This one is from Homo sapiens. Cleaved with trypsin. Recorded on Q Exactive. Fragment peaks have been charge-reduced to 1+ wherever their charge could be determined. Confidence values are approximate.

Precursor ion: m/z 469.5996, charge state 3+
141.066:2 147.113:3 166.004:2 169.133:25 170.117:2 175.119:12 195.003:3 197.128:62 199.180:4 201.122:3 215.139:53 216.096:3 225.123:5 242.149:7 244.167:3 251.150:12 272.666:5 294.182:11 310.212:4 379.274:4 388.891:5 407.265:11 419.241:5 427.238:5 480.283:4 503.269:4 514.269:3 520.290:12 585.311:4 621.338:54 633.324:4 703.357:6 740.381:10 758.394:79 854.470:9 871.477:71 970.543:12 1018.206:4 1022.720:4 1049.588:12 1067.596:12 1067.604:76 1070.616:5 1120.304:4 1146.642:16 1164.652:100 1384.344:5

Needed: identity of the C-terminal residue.
Residue: arginine (R).

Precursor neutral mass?
Mass (neutral) 1405.777 Da, computed as (m/z − 1.00728) × 3.

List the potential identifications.
ELPPVLHTTMLR
How sure: 0.99

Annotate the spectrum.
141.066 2 unknown
147.113 3 unknown
166.004 2 unknown
169.133 25 internal PV-CO
170.117 2 unknown
175.119 12 y1+
195.003 3 unknown
197.128 62 internal PV
199.180 4 unknown
201.122 3 unknown
215.139 53 a2+
216.096 3 unknown
225.123 5 b2-H2O+
242.149 7 unknown
244.167 3 unknown
251.150 12 internal LH
272.666 5 unknown
294.182 11 internal PPV
310.212 4 internal PVL
379.274 4 unknown
388.891 5 y10+++
407.265 11 internal LPPV
419.241 5 y3+
427.238 5 y7-H2O++
480.283 4 unknown
503.269 4 y4-NH3+
514.269 3 unknown
520.290 12 y4+
585.311 4 unknown
621.338 54 y5+
633.324 4 unknown
703.357 6 unknown
740.381 10 y6-H2O+
758.394 79 y6+
854.470 9 unknown
871.477 71 y7+
970.543 12 y8+
1018.206 4 unknown
1022.720 4 unknown
1049.588 12 y9-H2O+
1067.596 12 unknown
1067.604 76 y9+
1070.616 5 unknown
1120.304 4 unknown
1146.642 16 y10-H2O+
1164.652 100 y10+
1384.344 5 unknown